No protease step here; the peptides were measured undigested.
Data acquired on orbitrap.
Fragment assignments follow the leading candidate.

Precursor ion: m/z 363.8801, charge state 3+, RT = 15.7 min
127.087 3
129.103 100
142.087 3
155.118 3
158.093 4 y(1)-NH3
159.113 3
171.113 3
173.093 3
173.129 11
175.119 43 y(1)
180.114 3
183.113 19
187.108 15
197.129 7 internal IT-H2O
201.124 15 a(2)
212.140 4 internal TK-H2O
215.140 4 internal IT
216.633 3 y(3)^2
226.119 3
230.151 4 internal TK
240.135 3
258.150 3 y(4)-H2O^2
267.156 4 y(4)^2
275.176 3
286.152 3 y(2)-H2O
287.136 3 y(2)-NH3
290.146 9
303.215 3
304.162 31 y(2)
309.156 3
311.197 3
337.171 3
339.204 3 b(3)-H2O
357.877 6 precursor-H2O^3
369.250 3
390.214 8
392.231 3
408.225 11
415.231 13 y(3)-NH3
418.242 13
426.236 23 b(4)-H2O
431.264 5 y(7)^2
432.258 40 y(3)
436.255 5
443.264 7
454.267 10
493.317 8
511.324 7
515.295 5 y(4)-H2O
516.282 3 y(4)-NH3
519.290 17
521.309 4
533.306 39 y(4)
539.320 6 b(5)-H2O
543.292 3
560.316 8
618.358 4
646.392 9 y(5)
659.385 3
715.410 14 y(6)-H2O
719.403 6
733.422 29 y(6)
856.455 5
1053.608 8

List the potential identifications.
EVKSITKER
Estimated confidence: confident

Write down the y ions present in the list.
y1, y2, y3, y4, y5, y6 and y7.

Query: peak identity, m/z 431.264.
m/z 431.264 is labelled y(7)^2, which refers to the last 7 residues (KSITKER), charge 2+.

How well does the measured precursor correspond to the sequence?
Calculated m/z: 363.8803; error: -0.5 ppm.

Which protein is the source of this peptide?
Centromere-associated protein E (CENPE, Q02224), residues 1194 to 1202.